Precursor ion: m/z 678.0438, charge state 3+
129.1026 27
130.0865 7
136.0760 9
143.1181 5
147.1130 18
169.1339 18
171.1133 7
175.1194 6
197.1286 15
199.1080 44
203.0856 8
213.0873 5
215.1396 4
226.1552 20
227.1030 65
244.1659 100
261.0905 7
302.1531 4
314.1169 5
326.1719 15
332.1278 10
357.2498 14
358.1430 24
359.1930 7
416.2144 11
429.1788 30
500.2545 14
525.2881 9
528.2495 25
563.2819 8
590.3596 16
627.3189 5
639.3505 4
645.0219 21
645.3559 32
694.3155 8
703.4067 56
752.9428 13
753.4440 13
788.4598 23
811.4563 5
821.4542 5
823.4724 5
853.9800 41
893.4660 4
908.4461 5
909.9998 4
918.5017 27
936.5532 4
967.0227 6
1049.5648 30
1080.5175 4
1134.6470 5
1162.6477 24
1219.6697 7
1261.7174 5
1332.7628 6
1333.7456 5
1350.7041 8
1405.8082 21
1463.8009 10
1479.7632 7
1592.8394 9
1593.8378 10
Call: VPEMAVPEVRLPEVELPK
P(correct): 99%
Elemental formula: C92H154N22O27S
Error: +1.0 ppm
Cleavages seen: 11 of 17
Source protein: Periaxin (PRX, Q9BXM0)
Location: 481-498
Taxon: Homo sapiens
Observed mass: 2031.110 Da
Residues whose order the peaks leave open: P7-E8, V9-L11, P12-E15
Peak labels: 129.1026 (y1-H2O+), 130.0865 (y1-NH3+), 143.1181 (internal AV-CO), 147.1130 (y1+), 169.1339 (a2+), 171.1133 (internal AV), 197.1286 (b2+), 199.1080 (internal PE-CO), 203.0856 (internal MA), 226.1552 (y2-H2O+), 227.1030 (internal PE), 244.1659 (y2+), 261.0905 (internal EM), 302.1531 (internal MAV), 314.1169 (internal EMA-H2O), 326.1719 (b3+), 332.1278 (internal EMA), 357.2498 (y3+), 358.1430 (internal PEM), 429.1788 (internal PEMA), 500.2545 (a5+), 528.2495 (b5+), 590.3596 (y10++), 627.3189 (b6+), 645.0219 (y17+++), 645.3559 (y17+++ iso1), 703.4067 (y12++), 752.9428 (y13++), 753.4440 (y13++ iso1), 788.4598 (y14++), 811.4563 (y7+), 853.9800 (y15++), 918.5017 (y16++), 967.0227 (y17++), 1405.8082 (y12+)

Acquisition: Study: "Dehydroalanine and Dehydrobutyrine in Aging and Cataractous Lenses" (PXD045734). The sample comes from Homo sapiens. Recorded for this sample: material: lens fiber cells; extract: urea-insoluble fraction. The proteins had been digested by trypsin. Recorded with HCD fragmentation (instrument: Q Exactive).